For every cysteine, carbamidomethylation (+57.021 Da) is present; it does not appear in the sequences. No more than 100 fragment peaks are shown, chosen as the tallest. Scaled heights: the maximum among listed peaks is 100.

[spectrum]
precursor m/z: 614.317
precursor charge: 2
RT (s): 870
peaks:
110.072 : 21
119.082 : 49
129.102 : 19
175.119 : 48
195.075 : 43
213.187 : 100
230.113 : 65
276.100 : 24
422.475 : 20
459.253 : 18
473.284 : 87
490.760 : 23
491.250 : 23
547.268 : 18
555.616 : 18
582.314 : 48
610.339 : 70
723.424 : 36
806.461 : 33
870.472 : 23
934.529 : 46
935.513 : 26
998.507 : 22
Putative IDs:
* TQQM(ox)LHGLQR [0.99]
Share of listed intensity explained: 57%; Backbone bonds with an ion: 6 of 9; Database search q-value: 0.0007; From protein: Double-strand-break repair protein rad21 homolog (RAD21, O60216); Protein positions: 560-569; Protein's organism: Homo sapiens; Measured neutral mass: 1226.619 Da; Residues whose order the peaks leave open: T1-Q2, G7-Q9
Ion assignments: 175.119 -> y1, 473.284 -> y4, 610.339 -> y5, 723.424 -> y6, 870.472 -> y7, 998.507 -> y8, 230.113 -> b2, 806.461 -> y7-CH4SO, 491.250 -> y8-NH3++, 582.314 -> parent-CH4SO++, 276.100 -> internal QM(ox), 110.072 -> imm H

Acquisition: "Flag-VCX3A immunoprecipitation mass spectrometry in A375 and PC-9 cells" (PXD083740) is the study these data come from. The biological source of the sample is Homo sapiens. Sample conditions: material: nuclear extract; genotype: doxycycline-inducible 3xFlag-VCX3A; extract: anti-Flag immunoprecipitate. Proteins were digested with trypsin. Measured on Q Exactive HF (HCD).